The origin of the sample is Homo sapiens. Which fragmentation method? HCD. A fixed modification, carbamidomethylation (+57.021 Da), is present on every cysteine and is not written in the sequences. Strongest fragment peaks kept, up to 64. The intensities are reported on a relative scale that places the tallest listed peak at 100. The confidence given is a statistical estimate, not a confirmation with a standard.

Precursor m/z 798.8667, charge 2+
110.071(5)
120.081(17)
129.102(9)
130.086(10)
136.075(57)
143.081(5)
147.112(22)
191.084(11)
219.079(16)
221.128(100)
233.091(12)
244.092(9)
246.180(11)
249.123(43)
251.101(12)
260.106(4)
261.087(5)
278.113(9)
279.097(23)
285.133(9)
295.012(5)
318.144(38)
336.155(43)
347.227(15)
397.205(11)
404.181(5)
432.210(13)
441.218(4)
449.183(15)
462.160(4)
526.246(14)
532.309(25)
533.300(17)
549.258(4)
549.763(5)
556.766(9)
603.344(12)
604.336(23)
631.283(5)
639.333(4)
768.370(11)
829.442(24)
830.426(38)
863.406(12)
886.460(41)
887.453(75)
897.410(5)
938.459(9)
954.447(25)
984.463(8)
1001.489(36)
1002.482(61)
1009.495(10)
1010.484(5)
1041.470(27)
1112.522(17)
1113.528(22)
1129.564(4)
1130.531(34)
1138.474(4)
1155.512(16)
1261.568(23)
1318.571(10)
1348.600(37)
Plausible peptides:
1. TFSMQ[Deamidated]DGPEAGQTVK: good, 95%
Mods: deamidation on Q5 | Elemental formula: C67H105N17O26S | Monoisotopic mass: 1595.7137 Da | Bonds covered: 11 of 14 | Protein match: Bis(5'-adenosyl)-triphosphatase (FHIT, P49789) | Protein positions: 79-93 | Precursor neutral mass: 1595.719 Da | Residues whose order the peaks leave open: T1-F2, P8-E9, G11-Q12
Annotated peaks: 120.08 = imm. F, 129.10 = y1-18, 130.09 = y1-17, 147.11 = y1, 191.08 = int(SM-28), 219.08 = int(SM), 221.13 = a2, 246.18 = y2, 249.12 = b2, 318.14 = b3-18, 336.16 = b3, 347.23 = y3, 449.18 = b4-18, 532.31 = y5, 556.77 = y11-18(2+), 603.34 = y6, 631.28 = y12(2+), 829.44 = y8, 886.46 = y9, 984.46 = y10-17, 1001.49 = y10, 1112.52 = y11-18, 1113.53 = y11-18 iso1, 1130.53 = y11, 1261.57 = y12, 1348.60 = y13